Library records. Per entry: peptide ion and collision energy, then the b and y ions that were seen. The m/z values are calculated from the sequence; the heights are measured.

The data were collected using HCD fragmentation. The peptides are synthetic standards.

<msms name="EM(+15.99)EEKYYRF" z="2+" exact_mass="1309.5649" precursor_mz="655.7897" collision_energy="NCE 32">
<peakList>
<p mass="166.086" rel_int="6" ion="y1"/>
<p mass="277.085" rel_int="16" ion="b2"/>
<p mass="322.187" rel_int="18" ion="y2"/>
<p mass="388.708" rel_int="10" ion="y5^2+"/>
<p mass="406.128" rel_int="6" ion="b3"/>
<p mass="453.229" rel_int="6" ion="y6^2+"/>
<p mass="485.251" rel_int="38" ion="y3"/>
<p mass="517.751" rel_int="12" ion="y7^2+"/>
<p mass="573.250" rel_int="32" ion="b8^2+"/>
<p mass="591.268" rel_int="23" ion="y8^2+"/>
<p mass="648.314" rel_int="100" ion="y4"/>
<p mass="776.409" rel_int="55" ion="y5"/>
<p mass="905.452" rel_int="50" ion="y6"/>
<p mass="1034.494" rel_int="55" ion="y7"/>
</peakList>
</msms>

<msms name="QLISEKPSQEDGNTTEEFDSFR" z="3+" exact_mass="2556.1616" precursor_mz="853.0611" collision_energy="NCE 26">
<peakList>
<p mass="175.119" rel_int="8" ion="y1"/>
<p mass="242.150" rel_int="59" ion="b2"/>
<p mass="322.187" rel_int="8" ion="y2"/>
<p mass="355.234" rel_int="32" ion="b3"/>
<p mass="409.219" rel_int="41" ion="y3"/>
<p mass="515.727" rel_int="5" ion="y8^2+"/>
<p mass="524.246" rel_int="27" ion="y4"/>
<p mass="566.251" rel_int="5" ion="y9^2+"/>
<p mass="571.309" rel_int="5" ion="b5"/>
<p mass="671.315" rel_int="51" ion="y5"/>
<p mass="699.404" rel_int="3" ion="b6"/>
<p mass="713.844" rel_int="5" ion="b13^2+"/>
<p mass="764.368" rel_int="14" ion="b14^2+"/>
<p mass="800.357" rel_int="65" ion="y6"/>
<p mass="879.413" rel_int="3" ion="b16^2+"/>
<p mass="929.400" rel_int="81" ion="y7"/>
<p mass="929.890" rel_int="30" ion="y16^2+"/>
<p mass="993.937" rel_int="16" ion="y17^2+"/>
<p mass="1030.448" rel_int="86" ion="y8"/>
<p mass="1058.459" rel_int="11" ion="y18^2+"/>
<p mass="1101.975" rel_int="70" ion="y19^2+"/>
<p mass="1131.495" rel_int="35" ion="y9"/>
<p mass="1158.517" rel_int="100" ion="y20^2+"/>
<p mass="1215.059" rel_int="8" ion="y21^2+"/>
<p mass="1245.538" rel_int="8" ion="y10"/>
<p mass="1255.616" rel_int="5" ion="b11"/>
<p mass="1302.560" rel_int="22" ion="y11"/>
<p mass="1312.638" rel_int="5" ion="b12"/>
<p mass="1417.587" rel_int="11" ion="y12"/>
<p mass="1426.681" rel_int="5" ion="b13"/>
<p mass="1546.629" rel_int="5" ion="y13"/>
<p mass="1858.773" rel_int="5" ion="y16"/>
</peakList>
</msms>

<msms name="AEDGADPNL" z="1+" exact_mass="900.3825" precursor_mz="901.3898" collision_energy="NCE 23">
<peakList>
<p mass="246.145" rel_int="3" ion="y2"/>
<p mass="316.114" rel_int="2" ion="b3"/>
<p mass="343.198" rel_int="100" ion="y3"/>
<p mass="373.135" rel_int="1" ion="b4"/>
<p mass="444.173" rel_int="4" ion="b5"/>
<p mass="458.225" rel_int="26" ion="y4"/>
<p mass="529.262" rel_int="1" ion="y5"/>
<p mass="559.199" rel_int="48" ion="b6"/>
<p mass="586.283" rel_int="4" ion="y6"/>
<p mass="656.252" rel_int="2" ion="b7"/>
<p mass="701.310" rel_int="11" ion="y7"/>
<p mass="770.295" rel_int="13" ion="b8"/>
</peakList>
</msms>

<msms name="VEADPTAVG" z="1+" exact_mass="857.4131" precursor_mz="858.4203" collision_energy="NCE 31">
<peakList>
<p mass="229.118" rel_int="34" ion="b2"/>
<p mass="300.155" rel_int="11" ion="b3"/>
<p mass="415.182" rel_int="35" ion="b4"/>
<p mass="444.245" rel_int="100" ion="y5"/>
<p mass="512.235" rel_int="10" ion="b5"/>
<p mass="613.283" rel_int="29" ion="b6"/>
<p mass="684.320" rel_int="79" ion="b7"/>
<p mass="783.388" rel_int="31" ion="b8"/>
</peakList>
</msms>

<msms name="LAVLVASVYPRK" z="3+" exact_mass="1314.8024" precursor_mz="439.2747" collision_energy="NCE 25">
<peakList>
<p mass="147.113" rel_int="1" ion="y1"/>
<p mass="185.128" rel_int="44" ion="b2"/>
<p mass="282.169" rel_int="2" ion="y4^2+"/>
<p mass="284.197" rel_int="24" ion="b3"/>
<p mass="375.219" rel_int="6" ion="y6^2+"/>
<p mass="397.281" rel_int="2" ion="b4"/>
<p mass="400.267" rel_int="15" ion="y3"/>
<p mass="410.737" rel_int="19" ion="y7^2+"/>
<p mass="460.272" rel_int="47" ion="y8^2+"/>
<p mass="496.349" rel_int="2" ion="b5"/>
<p mass="516.814" rel_int="61" ion="y9^2+"/>
<p mass="563.330" rel_int="27" ion="y4"/>
<p mass="566.348" rel_int="100" ion="y10^2+"/>
<p mass="601.866" rel_int="66" ion="y11^2+"/>
<p mass="662.398" rel_int="13" ion="y5"/>
<p mass="749.430" rel_int="34" ion="y6"/>
<p mass="820.468" rel_int="53" ion="y7"/>
<p mass="919.536" rel_int="25" ion="y8"/>
<p mass="1032.620" rel_int="4" ion="y9"/>
</peakList>
</msms>

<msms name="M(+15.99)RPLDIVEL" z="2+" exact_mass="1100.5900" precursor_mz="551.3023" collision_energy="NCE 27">
<peakList>
<p mass="132.102" rel_int="19" ion="y1"/>
<p mass="261.145" rel_int="13" ion="y2"/>
<p mass="304.144" rel_int="3" ion="b2"/>
<p mass="315.157" rel_int="3" ion="b5^2+"/>
<p mass="360.213" rel_int="2" ion="y3"/>
<p mass="371.699" rel_int="11" ion="b6^2+"/>
<p mass="421.234" rel_int="10" ion="b7^2+"/>
<p mass="485.755" rel_int="7" ion="b8^2+"/>
<p mass="514.281" rel_int="2" ion="b4"/>
<p mass="629.308" rel_int="41" ion="b5"/>
<p mass="742.392" rel_int="98" ion="b6"/>
<p mass="841.460" rel_int="100" ion="b7"/>
<p mass="970.503" rel_int="36" ion="b8"/>
</peakList>
</msms>

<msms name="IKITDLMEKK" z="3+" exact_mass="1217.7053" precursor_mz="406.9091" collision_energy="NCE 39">
<peakList>
<p mass="147.113" rel_int="80" ion="y1"/>
<p mass="242.186" rel_int="39" ion="b2"/>
<p mass="275.208" rel_int="100" ion="y2"/>
<p mass="355.270" rel_int="15" ion="b3"/>
<p mass="404.250" rel_int="36" ion="y3"/>
<p mass="456.318" rel_int="4" ion="b4"/>
<p mass="535.291" rel_int="43" ion="y4"/>
<p mass="571.345" rel_int="15" ion="b5"/>
<p mass="648.375" rel_int="20" ion="y5"/>
<p mass="763.402" rel_int="13" ion="y6"/>
<p mass="864.450" rel_int="23" ion="y7"/>
<p mass="977.534" rel_int="4" ion="y8"/>
</peakList>
</msms>

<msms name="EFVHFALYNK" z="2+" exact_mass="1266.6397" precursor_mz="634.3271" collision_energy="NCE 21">
<peakList>
<p mass="147.113" rel_int="33" ion="y1"/>
<p mass="261.156" rel_int="48" ion="y2"/>
<p mass="277.118" rel_int="69" ion="b2"/>
<p mass="376.187" rel_int="24" ion="b3"/>
<p mass="424.219" rel_int="37" ion="y3"/>
<p mass="446.737" rel_int="95" ion="y7^2+"/>
<p mass="496.272" rel_int="100" ion="y8^2+"/>
<p mass="504.253" rel_int="2" ion="b8^2+"/>
<p mass="513.246" rel_int="52" ion="b4"/>
<p mass="537.303" rel_int="22" ion="y4"/>
<p mass="561.274" rel_int="6" ion="b9^2+"/>
<p mass="569.806" rel_int="43" ion="y9^2+"/>
<p mass="608.340" rel_int="55" ion="y5"/>
<p mass="660.314" rel_int="33" ion="b5"/>
<p mass="731.351" rel_int="23" ion="b6"/>
<p mass="755.409" rel_int="91" ion="y6"/>
<p mass="844.435" rel_int="36" ion="b7"/>
<p mass="892.468" rel_int="87" ion="y7"/>
<p mass="991.536" rel_int="29" ion="y8"/>
<p mass="1007.499" rel_int="30" ion="b8"/>
<p mass="1121.542" rel_int="22" ion="b9"/>
</peakList>
</msms>

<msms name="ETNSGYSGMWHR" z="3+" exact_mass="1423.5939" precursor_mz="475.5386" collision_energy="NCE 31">
<peakList>
<p mass="156.593" rel_int="2" ion="y2^2+"/>
<p mass="175.119" rel_int="37" ion="y1"/>
<p mass="231.098" rel_int="7" ion="b2"/>
<p mass="249.632" rel_int="10" ion="y3^2+"/>
<p mass="312.178" rel_int="42" ion="y2"/>
<p mass="315.152" rel_int="8" ion="y4^2+"/>
<p mass="343.663" rel_int="22" ion="y5^2+"/>
<p mass="387.179" rel_int="69" ion="y6^2+"/>
<p mass="468.711" rel_int="31" ion="y7^2+"/>
<p mass="497.222" rel_int="36" ion="y8^2+"/>
<p mass="498.257" rel_int="75" ion="y3"/>
<p mass="540.738" rel_int="38" ion="y9^2+"/>
<p mass="597.759" rel_int="8" ion="y10^2+"/>
<p mass="629.298" rel_int="20" ion="y4"/>
<p mass="648.283" rel_int="2" ion="y11^2+"/>
<p mass="686.319" rel_int="60" ion="y5"/>
<p mass="773.351" rel_int="100" ion="y6"/>
<p mass="936.414" rel_int="11" ion="y7"/>
<p mass="993.436" rel_int="15" ion="y8"/>
<p mass="1080.468" rel_int="4" ion="y9"/>
</peakList>
</msms>

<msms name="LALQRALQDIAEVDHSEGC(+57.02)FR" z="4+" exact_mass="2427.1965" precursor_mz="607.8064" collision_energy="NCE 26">
<peakList>
<p mass="175.119" rel_int="2" ion="y1"/>
<p mass="185.128" rel_int="26" ion="b2"/>
<p mass="298.213" rel_int="2" ion="b3"/>
<p mass="327.208" rel_int="2" ion="b6^2+"/>
<p mass="383.750" rel_int="2" ion="b7^2+"/>
<p mass="446.690" rel_int="6" ion="y7^2+"/>
<p mass="447.780" rel_int="2" ion="b8^2+"/>
<p mass="504.204" rel_int="2" ion="y8^2+"/>
<p mass="505.293" rel_int="12" ion="b9^2+"/>
<p mass="539.240" rel_int="2" ion="y4"/>
<p mass="553.738" rel_int="7" ion="y9^2+"/>
<p mass="582.372" rel_int="2" ion="b5"/>
<p mass="597.354" rel_int="1" ion="b11^2+"/>
<p mass="618.259" rel_int="10" ion="y10^2+"/>
<p mass="653.409" rel_int="6" ion="b6"/>
<p mass="653.778" rel_int="45" ion="y11^2+"/>
<p mass="668.318" rel_int="8" ion="y17^3+"/>
<p mass="710.320" rel_int="10" ion="y12^2+"/>
<p mass="711.004" rel_int="27" ion="y18^3+"/>
<p mass="748.699" rel_int="100" ion="y19^3+"/>
<p mass="755.314" rel_int="7" ion="y6"/>
<p mass="767.833" rel_int="22" ion="y13^2+"/>
<p mass="772.378" rel_int="55" ion="y20^3+"/>
<p mass="831.862" rel_int="9" ion="y14^2+"/>
<p mass="888.404" rel_int="1" ion="y15^2+"/>
<p mass="892.373" rel_int="2" ion="y7"/>
<p mass="894.552" rel_int="2" ion="b8"/>
<p mass="1007.400" rel_int="5" ion="y8"/>
<p mass="1009.579" rel_int="9" ion="b9"/>
</peakList>
</msms>